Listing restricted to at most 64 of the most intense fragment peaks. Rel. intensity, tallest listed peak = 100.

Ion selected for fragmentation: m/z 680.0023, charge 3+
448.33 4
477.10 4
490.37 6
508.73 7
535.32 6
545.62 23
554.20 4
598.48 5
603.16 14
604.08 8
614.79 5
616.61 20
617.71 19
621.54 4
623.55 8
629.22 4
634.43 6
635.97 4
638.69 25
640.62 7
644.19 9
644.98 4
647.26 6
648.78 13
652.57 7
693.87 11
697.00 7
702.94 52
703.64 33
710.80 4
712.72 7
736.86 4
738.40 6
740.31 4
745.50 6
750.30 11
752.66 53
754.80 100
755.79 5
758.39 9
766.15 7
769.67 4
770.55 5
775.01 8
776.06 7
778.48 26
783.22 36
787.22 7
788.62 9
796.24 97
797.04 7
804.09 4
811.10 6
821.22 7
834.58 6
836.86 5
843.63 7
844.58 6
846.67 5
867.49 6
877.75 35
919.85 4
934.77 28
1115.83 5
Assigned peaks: 545.62 -> y10++; 603.16 -> y11++ +D; 638.69 -> y12++ +A; 702.94 -> y13++ +E; 752.66 -> y14++ +V; 796.24 -> y15++ +S; 877.75 -> y16++ +Y; 934.77 -> y17++ +N; 448.33 -> b4; 535.32 -> b5 +S; 634.43 -> b6 +V; 758.39 -> y7-H2O; 693.87 -> y13-H2O++
Proposed sequence: GINYSVEADPDTTAKGMLR
Posterior probability: 99%
Alternative assignments: none
Modifications: none; Formula: C86H140N24O31S; Monoisotopic mass: 2036.9837 Da; Intensity explained: 42%; Bonds covered: 8 of 18; Source protein: Large ribosomal subunit protein uL22 (rpl22, A0A558GB36); Organism: Haloferax volcanii; Residues whose order the peaks leave open: G1-I2, P10-R19

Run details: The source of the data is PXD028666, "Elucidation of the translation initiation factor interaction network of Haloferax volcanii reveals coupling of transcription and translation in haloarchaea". Sample source (organism): Haloferax volcanii. The digesting enzyme was trypsin. Fragment spectra were generated by CID and measured on LTQ Orbitrap Velos. Expect fragment mass errors of up to 0.5 m/z.